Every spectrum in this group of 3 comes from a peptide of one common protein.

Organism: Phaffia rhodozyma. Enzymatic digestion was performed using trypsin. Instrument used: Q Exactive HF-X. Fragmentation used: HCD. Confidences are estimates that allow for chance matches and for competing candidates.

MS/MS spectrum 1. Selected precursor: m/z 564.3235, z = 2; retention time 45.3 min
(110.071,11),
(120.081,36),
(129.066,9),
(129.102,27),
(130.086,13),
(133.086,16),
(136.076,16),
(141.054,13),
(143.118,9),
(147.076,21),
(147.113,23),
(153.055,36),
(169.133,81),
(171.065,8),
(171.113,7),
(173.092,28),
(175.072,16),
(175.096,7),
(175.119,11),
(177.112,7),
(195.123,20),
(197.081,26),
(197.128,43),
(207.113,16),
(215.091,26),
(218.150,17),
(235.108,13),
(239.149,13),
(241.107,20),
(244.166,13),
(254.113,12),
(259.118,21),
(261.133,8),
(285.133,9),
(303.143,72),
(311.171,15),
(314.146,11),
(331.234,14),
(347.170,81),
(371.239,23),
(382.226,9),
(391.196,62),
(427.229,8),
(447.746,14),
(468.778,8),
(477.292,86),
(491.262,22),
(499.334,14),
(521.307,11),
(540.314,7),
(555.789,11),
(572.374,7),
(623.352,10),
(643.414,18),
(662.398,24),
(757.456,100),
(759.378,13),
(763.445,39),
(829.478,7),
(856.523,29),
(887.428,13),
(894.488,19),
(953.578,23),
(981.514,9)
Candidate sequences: {"SSPVNAQILAK": "99%"}
Fragment annotation:
129.102	y1-H2O
130.086	y1-NH3
147.076	a2
147.113	y1
175.072	b2
218.150	y2
254.113	b3-H2O
311.171	int(PVN)
314.146	int(NAQ)
331.234	y3
427.229	int(NAQI)
468.778	y9-NH3 2+
477.292	y9 2+
572.374	y5
623.352	int(PVNAQI)
643.414	y6
757.456	y7
856.523	y8
953.578	y9

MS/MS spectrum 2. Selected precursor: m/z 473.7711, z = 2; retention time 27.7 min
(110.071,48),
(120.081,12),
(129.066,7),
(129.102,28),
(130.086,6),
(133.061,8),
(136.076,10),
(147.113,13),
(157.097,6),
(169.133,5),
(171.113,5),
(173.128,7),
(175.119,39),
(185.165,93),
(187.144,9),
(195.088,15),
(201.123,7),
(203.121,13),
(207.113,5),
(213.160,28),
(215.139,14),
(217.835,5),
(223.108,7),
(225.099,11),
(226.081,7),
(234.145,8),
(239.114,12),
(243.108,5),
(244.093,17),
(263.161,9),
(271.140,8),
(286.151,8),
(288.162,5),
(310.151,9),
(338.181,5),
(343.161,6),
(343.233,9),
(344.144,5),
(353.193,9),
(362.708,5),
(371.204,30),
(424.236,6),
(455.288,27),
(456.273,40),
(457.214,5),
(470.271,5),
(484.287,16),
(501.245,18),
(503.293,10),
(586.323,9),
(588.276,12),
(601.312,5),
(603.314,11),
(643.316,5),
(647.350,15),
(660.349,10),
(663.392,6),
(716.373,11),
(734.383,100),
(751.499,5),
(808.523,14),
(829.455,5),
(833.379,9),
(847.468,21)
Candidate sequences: {"VLSYLHSK": "99%"}
Fragment annotation:
110.071	H immonium
129.102	y1-H2O
130.086	y1-NH3
136.076	Y immonium
147.113	y1
173.128	int(LS-CO)
185.165	a2
201.123	int(LS)
213.160	b2
225.099	int(HS)
234.145	y2
338.181	int(LHS)
353.193	y3-H2O
371.204	y3
424.236	y7 2+
484.287	y4
501.245	int(SYLH)
647.350	y5
716.373	y6-H2O
734.383	y6
829.455	y7-H2O
847.468	y7

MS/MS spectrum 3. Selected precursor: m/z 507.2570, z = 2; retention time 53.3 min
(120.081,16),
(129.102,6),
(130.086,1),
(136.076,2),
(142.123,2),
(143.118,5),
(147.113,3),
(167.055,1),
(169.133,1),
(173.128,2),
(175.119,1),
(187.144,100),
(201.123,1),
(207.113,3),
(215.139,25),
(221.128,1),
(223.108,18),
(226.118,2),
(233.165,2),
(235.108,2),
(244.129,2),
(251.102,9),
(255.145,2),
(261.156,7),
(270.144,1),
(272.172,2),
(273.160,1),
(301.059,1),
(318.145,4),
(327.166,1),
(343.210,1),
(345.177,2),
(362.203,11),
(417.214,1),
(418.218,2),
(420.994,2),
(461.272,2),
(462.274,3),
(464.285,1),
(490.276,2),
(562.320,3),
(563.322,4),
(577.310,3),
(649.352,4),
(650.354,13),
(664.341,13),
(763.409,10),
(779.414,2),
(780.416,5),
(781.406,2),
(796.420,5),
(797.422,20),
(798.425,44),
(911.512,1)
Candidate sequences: {"SYVSSFAPR": "99%"}
Fragment annotation:
120.081	F immonium
136.076	Y immonium
175.119	y1
223.108	a2
251.102	b2
255.145	y2-NH3
272.172	y2
343.210	y3
490.276	y4
577.310	y5
664.341	y6
763.409	y7
Probable co-eluting peptide: TLFSTVTNK (2+), giving y1 147.113, b2 215.139, y2 261.156, y3 362.203, y4 461.272, y5 562.320, b6 649.352, y7 796.420

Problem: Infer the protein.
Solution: M13 family peptidase (A0A0F7SIT7).

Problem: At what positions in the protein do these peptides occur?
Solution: VLSYLHSK (324-331), SSPVNAQILAK (431-441), SYVSSFAPR (486-494).

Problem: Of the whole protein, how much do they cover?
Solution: 3%, that is 28 of 913 residues.